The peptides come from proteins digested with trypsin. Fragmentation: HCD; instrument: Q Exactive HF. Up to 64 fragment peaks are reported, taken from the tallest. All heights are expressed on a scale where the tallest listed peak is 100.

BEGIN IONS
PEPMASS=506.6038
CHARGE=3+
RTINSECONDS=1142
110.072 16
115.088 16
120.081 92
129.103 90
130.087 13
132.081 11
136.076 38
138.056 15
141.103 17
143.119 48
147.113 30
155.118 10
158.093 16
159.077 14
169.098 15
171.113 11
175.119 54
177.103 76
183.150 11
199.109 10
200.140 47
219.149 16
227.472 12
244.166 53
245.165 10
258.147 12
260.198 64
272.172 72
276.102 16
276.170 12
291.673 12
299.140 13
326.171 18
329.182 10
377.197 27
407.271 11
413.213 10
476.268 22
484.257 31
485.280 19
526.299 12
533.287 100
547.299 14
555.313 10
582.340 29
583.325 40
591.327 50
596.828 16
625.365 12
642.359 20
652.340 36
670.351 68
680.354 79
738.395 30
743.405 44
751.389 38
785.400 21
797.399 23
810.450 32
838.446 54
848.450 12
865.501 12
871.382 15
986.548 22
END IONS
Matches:
1. SRPIESPAFGVMAR [99%]
Modified residues: none
Theoretical neutral mass: 1516.7820 Da
Bond coverage: 8 of 13
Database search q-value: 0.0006
Measured neutral mass: 1516.790 Da
Marked peaks:
533.287 → y5
120.081 → immonium F
680.354 → y6
670.351 → b6
175.119 → y1
838.446 → b8
583.325 → b5
751.389 → y7
652.340 → b6-H2O
810.450 → a8
484.257 → b9-H2O 2+
377.197 → y3
476.268 → y4
642.359 → a6
158.093 → y1-NH3
848.450 → y8